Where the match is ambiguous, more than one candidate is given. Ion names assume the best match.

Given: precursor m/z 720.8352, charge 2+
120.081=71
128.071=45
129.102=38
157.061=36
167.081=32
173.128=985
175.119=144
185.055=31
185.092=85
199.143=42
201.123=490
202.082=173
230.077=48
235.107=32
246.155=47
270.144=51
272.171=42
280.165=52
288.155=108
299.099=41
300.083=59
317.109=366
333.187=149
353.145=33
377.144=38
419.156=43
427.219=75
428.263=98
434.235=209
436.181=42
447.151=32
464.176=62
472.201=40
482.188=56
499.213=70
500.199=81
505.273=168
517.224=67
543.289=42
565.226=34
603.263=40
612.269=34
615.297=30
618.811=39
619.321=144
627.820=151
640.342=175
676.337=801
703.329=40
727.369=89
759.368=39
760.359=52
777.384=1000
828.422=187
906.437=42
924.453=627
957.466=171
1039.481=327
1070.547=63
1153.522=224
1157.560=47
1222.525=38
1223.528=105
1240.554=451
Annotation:
y1 +R 175.119
y2 +A 246.155
y3 +S 333.187
y4 +T 434.235
y5 +A 505.273
y6 +N 619.321
y7 +G 676.337
y8 +T 777.384
y9 +F 924.453
y10 +D 1039.481
y11 +N 1153.522
y12 +S 1240.554
b2 +SL 201.123
b3 +S 288.155
b5 +ND 517.224
y8-H2O 759.368
y8-NH3 760.359
y9-H2O 906.437
y12-NH3 1223.528
y12-NH3^2 612.269
b3-H2O 270.144
b5-H2O 499.213
b5-NH3 500.199
a2 173.128
internal SN 202.082
internal ND 230.077
internal SND-H2O 299.099
internal SND 317.109
internal NDF 377.144
internal SNDF 464.176
immonium F 120.081
Proposed peptide: SLSNDFTGNATSAR
Chance of being right: 0.90
Modifications: none; Calculated mass: 1439.6641 Da; Matched intensity: 78%; Taxon: Paracoccus denitrificans; Residues the ladder does not order: S1-L2

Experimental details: organism=Paracoccus denitrificans SD1. Recorded for this sample: material: cells. Enzyme: trypsin. The fragmentation method was HCD, and the measurements were made on Orbitrap Exploris 480.